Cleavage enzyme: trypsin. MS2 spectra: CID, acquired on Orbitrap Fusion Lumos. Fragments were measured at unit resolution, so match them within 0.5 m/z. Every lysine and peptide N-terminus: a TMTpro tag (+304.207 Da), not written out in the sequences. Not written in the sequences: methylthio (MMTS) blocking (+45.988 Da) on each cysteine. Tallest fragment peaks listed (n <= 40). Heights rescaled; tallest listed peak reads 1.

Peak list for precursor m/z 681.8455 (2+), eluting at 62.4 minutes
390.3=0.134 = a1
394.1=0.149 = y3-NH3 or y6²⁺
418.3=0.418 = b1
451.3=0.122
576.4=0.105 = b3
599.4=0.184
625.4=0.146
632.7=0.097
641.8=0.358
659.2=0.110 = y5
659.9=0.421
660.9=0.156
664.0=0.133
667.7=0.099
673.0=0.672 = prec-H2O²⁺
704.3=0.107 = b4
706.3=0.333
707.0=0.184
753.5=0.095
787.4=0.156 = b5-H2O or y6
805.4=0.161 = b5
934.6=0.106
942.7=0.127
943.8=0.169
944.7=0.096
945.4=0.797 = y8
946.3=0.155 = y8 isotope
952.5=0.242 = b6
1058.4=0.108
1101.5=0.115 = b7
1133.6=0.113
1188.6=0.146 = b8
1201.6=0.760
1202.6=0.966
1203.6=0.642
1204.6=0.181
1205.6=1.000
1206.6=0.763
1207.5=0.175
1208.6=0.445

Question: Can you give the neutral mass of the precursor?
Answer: 1361.676 Da, the result of (m/z minus 1.00728) times 2.

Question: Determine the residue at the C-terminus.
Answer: Arginine, R.

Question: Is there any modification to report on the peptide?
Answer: Negative.

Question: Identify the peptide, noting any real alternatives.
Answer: LGTQTFCSR [99%]